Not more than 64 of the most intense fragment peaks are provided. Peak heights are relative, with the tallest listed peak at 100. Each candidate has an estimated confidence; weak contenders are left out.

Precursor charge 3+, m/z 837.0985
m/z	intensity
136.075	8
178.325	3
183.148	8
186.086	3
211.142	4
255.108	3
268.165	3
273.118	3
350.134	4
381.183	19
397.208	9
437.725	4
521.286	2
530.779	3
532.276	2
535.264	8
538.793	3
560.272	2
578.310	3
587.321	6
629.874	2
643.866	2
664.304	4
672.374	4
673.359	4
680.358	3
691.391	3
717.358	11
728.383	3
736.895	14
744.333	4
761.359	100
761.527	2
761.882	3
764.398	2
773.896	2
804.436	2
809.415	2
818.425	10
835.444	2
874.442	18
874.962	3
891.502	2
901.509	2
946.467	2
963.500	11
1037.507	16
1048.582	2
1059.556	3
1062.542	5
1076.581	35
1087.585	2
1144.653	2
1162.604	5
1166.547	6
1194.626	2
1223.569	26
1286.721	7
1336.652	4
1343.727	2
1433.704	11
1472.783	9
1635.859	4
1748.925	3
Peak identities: 535.26 -> y4+, 664.30 -> y5+ +E, 761.36 -> y6+ +P, 381.18 -> y6++, 874.44 -> y7+ +L, 437.73 -> y7++, 1037.51 -> y8+ +Y, 1166.55 -> y9+ +E, 1223.57 -> y10+ +G, 1336.65 -> y11+ +I, 1433.70 -> y12+ +P, 717.36 -> y12++, 773.90 -> y13++ +L, 1062.54 -> y19++, 1162.60 -> y21++ +SL, 186.09 -> b2+ +AN, 273.12 -> b3+ +S, 764.40 -> b8+, 835.44 -> b9+ +A, 963.50 -> b10+ +Q, 1076.58 -> b11+ +L, 538.79 -> b11++, 587.32 -> b12++ +P, 1286.72 -> b13+ +I, 643.87 -> b13++, 1343.73 -> b14+ +G, 672.37 -> b14++, 1472.78 -> b15+ +E, 736.90 -> b15++, 1635.86 -> b16+ +Y, 818.43 -> b16++, 1748.93 -> b17+ +L, 874.96 -> b17++, 744.33 -> y6-NH3+, 255.11 -> b3-H2O+, 946.47 -> b10-NH3+, 1059.56 -> b11-NH3+, 578.31 -> b12-H2O++, 728.38 -> b15-NH3++, 809.42 -> b16-H2O++, 1048.58 -> a11+, 183.15 -> internal LP-CO, 211.14 -> internal LP, 268.17 -> internal PIG, 350.13 -> internal GEY, 397.21 -> internal PIGE, 560.27 -> internal PIGEY, 136.08 -> imm(Y)
Best candidate: ANSLGIAHAQLPIGEYLPEMQTR (very high, 99%)
Error: -2.3 ppm | Share of listed intensity explained: 92% | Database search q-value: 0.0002 | Measured neutral mass: 2508.274 Da | Order not shown by the fragments: A1-N2, G5-H8, M20-R23

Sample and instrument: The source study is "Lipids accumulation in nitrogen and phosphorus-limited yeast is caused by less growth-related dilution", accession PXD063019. Organisms in this study: Yarrowia lipolytica and Rhodotorula toruloides. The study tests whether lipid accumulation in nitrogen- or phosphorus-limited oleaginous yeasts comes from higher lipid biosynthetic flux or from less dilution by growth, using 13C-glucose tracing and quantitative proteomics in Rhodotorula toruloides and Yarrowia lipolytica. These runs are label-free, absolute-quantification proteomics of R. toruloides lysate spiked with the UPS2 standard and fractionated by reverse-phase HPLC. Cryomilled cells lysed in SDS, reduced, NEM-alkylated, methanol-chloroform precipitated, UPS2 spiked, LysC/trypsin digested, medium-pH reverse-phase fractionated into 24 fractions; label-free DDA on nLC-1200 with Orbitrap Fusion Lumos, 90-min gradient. Conditions of this sample: strain: IFO0880; material: cells; method: label-free data-dependent acquisition, Orbitrap Fusion Lumos. Protease for the digest: trypsin. Tandem mass spectra were obtained by HCD.